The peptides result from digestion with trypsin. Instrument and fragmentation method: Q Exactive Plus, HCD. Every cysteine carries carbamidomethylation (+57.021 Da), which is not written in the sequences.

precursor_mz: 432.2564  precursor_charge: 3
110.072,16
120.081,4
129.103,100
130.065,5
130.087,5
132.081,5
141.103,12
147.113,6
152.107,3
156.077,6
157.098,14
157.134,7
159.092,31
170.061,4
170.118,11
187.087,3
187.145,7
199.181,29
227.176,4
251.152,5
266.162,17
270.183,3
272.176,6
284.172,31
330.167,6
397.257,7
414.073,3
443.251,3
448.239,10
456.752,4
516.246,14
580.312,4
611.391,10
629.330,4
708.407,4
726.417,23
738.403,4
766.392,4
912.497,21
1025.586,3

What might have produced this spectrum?
GVLLWDK[hydroxyisobutyryl]IHK (very likely)

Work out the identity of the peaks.
a2 129.103 | y2 284.172 | Imm-W 159.092 | int(LL-CO) 199.181 | y5 726.417 | y6 912.497 | y2-H2O 266.162 | Imm-H 110.072 | int(WDK[hydroxyisobutyryl]) 516.246 | b2 157.098 | y4 611.391 | y6-NH3++ 448.239 | y3 397.257 | int(DK[hydroxyisobutyryl]) 330.167 | y1 147.113 | int(IH) 251.152 | y1-NH3 130.087 | int(LL) 227.176 | int(LWDK[hydroxyisobutyryl]) 629.330 | int(DK[hydroxyisobutyryl]IH) 580.312 | y6++ 456.752 | y5-H2O 708.407 | b3 270.183 | int(DK[hydroxyisobutyryl]I) 443.251 | y7 1025.586

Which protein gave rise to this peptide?
5'-nucleotidase domain-containing protein 3 (Nt5dc3, Q3UHB1), residues 347 to 356 (shared; other genes: 1).

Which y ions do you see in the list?
y1, y2, y3, y4, y5, y6 and y7.

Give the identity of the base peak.
That peak, m/z 129.103, is a2: the first 2 residues (GV), charge 1+, minus CO.

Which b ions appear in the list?
b2 and b3.